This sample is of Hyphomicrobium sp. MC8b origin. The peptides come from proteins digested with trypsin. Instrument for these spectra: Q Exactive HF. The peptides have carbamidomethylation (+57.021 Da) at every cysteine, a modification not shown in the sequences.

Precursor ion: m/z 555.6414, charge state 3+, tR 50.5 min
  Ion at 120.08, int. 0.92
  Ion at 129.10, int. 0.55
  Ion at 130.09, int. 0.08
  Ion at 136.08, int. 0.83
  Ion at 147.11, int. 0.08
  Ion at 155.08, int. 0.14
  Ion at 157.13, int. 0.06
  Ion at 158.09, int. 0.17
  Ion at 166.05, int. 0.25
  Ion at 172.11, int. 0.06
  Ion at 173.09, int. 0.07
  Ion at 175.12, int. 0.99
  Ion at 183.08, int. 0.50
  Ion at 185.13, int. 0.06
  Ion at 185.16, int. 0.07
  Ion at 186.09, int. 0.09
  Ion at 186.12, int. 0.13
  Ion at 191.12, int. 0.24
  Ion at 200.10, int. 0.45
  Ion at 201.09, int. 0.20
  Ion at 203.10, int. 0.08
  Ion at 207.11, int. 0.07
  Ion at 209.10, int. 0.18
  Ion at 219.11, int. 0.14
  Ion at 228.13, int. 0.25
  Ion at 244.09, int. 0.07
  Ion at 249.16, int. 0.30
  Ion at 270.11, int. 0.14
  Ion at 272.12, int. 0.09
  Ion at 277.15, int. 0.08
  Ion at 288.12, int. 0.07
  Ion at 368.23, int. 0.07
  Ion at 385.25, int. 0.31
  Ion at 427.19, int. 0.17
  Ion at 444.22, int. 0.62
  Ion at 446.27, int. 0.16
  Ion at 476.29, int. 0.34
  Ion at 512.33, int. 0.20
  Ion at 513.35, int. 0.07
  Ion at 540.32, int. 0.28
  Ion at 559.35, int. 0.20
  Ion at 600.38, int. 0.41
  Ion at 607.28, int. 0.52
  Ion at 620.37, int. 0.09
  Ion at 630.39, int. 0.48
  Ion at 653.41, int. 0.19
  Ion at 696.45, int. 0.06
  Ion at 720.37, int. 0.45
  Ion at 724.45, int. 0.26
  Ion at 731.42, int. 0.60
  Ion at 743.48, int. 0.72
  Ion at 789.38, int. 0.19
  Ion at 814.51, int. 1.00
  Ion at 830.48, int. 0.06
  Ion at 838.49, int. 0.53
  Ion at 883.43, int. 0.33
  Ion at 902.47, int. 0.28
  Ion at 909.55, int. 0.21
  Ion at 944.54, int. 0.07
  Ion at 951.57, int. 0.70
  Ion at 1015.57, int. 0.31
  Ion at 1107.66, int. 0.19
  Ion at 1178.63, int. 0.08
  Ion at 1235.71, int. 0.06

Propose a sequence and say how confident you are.
AQTEGAGVHALALSALR - very high

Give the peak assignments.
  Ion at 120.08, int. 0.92 unknown
  Ion at 129.10, int. 0.55 unknown
  Ion at 130.09, int. 0.08 unknown
  Ion at 136.08, int. 0.83 unknown
  Ion at 147.11, int. 0.08 unknown
  Ion at 155.08, int. 0.14 unknown
  Ion at 157.13, int. 0.06 unknown
  Ion at 158.09, int. 0.17 y1-NH3
  Ion at 166.05, int. 0.25 unknown
  Ion at 172.11, int. 0.06 a2
  Ion at 173.09, int. 0.07 unknown
  Ion at 175.12, int. 0.99 y1
  Ion at 183.08, int. 0.50 b2-NH3
  Ion at 185.13, int. 0.06 unknown
  Ion at 185.16, int. 0.07 unknown
  Ion at 186.09, int. 0.09 GAG internal
  Ion at 186.12, int. 0.13 unknown
  Ion at 191.12, int. 0.24 unknown
  Ion at 200.10, int. 0.45 b2
  Ion at 201.09, int. 0.20 unknown
  Ion at 203.10, int. 0.08 unknown
  Ion at 207.11, int. 0.07 unknown
  Ion at 209.10, int. 0.18 unknown
  Ion at 219.11, int. 0.14 unknown
  Ion at 228.13, int. 0.25 AGV internal
  Ion at 244.09, int. 0.07 unknown
  Ion at 249.16, int. 0.30 unknown
  Ion at 270.11, int. 0.14 TEG-H2O internal
  Ion at 272.12, int. 0.09 unknown
  Ion at 277.15, int. 0.08 unknown
  Ion at 288.12, int. 0.07 TEG internal
  Ion at 368.23, int. 0.07 unknown
  Ion at 385.25, int. 0.31 unknown
  Ion at 427.19, int. 0.17 unknown
  Ion at 444.22, int. 0.62 unknown
  Ion at 446.27, int. 0.16 y4
  Ion at 476.29, int. 0.34 y9^2
  Ion at 512.33, int. 0.20 unknown
  Ion at 513.35, int. 0.07 unknown
  Ion at 540.32, int. 0.28 unknown
  Ion at 559.35, int. 0.20 y5
  Ion at 600.38, int. 0.41 unknown
  Ion at 607.28, int. 0.52 unknown
  Ion at 620.37, int. 0.09 unknown
  Ion at 630.39, int. 0.48 y6
  Ion at 653.41, int. 0.19 unknown
  Ion at 696.45, int. 0.06 unknown
  Ion at 720.37, int. 0.45 unknown
  Ion at 724.45, int. 0.26 unknown
  Ion at 731.42, int. 0.60 unknown
  Ion at 743.48, int. 0.72 y7
  Ion at 789.38, int. 0.19 unknown
  Ion at 814.51, int. 1.00 y8
  Ion at 830.48, int. 0.06 unknown
  Ion at 838.49, int. 0.53 unknown
  Ion at 883.43, int. 0.33 unknown
  Ion at 902.47, int. 0.28 unknown
  Ion at 909.55, int. 0.21 unknown
  Ion at 944.54, int. 0.07 unknown
  Ion at 951.57, int. 0.70 y9
  Ion at 1015.57, int. 0.31 unknown
  Ion at 1107.66, int. 0.19 y11
  Ion at 1178.63, int. 0.08 unknown
  Ion at 1235.71, int. 0.06 y13